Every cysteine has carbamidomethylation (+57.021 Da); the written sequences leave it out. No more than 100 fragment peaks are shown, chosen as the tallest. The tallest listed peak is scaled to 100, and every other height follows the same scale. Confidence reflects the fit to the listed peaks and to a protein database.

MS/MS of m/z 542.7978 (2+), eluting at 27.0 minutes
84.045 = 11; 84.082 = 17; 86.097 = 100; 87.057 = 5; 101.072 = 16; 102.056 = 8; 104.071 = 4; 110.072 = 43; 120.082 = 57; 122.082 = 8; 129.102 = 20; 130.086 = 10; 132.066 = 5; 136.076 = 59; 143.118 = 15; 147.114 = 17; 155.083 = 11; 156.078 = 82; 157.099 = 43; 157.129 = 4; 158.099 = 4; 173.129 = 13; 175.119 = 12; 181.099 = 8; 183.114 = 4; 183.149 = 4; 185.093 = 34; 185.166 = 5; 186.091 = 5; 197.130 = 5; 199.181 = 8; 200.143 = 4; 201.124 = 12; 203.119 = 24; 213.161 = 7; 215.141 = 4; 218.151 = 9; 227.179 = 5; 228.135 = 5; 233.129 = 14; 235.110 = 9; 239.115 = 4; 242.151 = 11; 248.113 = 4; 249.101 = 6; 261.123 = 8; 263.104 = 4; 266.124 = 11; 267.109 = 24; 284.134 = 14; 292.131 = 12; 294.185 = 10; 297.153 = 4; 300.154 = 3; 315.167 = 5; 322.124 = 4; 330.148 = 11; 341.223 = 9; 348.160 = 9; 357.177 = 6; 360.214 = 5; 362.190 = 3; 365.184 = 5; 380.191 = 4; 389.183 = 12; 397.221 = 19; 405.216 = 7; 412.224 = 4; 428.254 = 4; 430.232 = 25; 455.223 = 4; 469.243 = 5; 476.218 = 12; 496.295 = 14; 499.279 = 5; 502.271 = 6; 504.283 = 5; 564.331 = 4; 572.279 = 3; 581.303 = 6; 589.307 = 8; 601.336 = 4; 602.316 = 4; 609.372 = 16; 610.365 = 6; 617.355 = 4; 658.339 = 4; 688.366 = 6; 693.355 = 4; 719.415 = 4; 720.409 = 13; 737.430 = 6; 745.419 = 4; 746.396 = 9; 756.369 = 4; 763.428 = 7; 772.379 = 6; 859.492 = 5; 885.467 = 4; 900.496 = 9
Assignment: SPYQLVLQH (confidence 0.99)
Modified residues: none
Elemental formula: C50H77N13O14
Monoisotopic mass: 1083.5713 Da
Precursor error: +9.0 ppm
Share of listed intensity explained: 58%
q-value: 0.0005
Observed mass: 1083.581 Da
Residues whose order the peaks leave open: none
What each peak is: 156.078 (y1); 284.134 (y2); 397.221 (y3); 496.295 (y4); 609.372 (y5); 737.430 (y6); 900.496 (y7); 499.279 (y8(2+)); 185.093 (b2); 348.160 (b3); 476.218 (b4); 589.307 (b5); 688.366 (b6); 266.124 (y2-H2O); 267.109 (y2-NH3); 380.191 (y3-NH3); 720.409 (y6-NH3); 330.148 (b3-H2O); 572.279 (b5-NH3); 157.099 (a2); 185.166 (int(LV-CO)); 213.161 (int(LV)); 233.129 (int(PY-CO)); 242.151 (int(QL)); 261.123 (int(PY)); 292.131 (int(YQ)); 341.223 (int(QLV)); 389.183 (int(PYQ)); 405.216 (int(YQL)); 502.271 (int(PYQL)); 504.283 (int(YQLV)); 601.336 (int(PYQLV)); 84.045 (imm. Q-NH3); 86.097 (imm. L/I); 101.072 (imm. Q); 110.072 (imm. H); 136.076 (imm. Y)

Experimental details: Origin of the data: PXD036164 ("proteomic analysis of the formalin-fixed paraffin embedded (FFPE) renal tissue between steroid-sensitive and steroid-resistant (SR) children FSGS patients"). In terms of species, the sample is from Homo sapiens. The sample: material: kidney biopsy, formalin-fixed paraffin-embedded; clinical group: focal segmental glomerulosclerosis (children). Protease: trypsin. The measurements used Q Exactive HF as the mass spectrometer and HCD for fragmentation.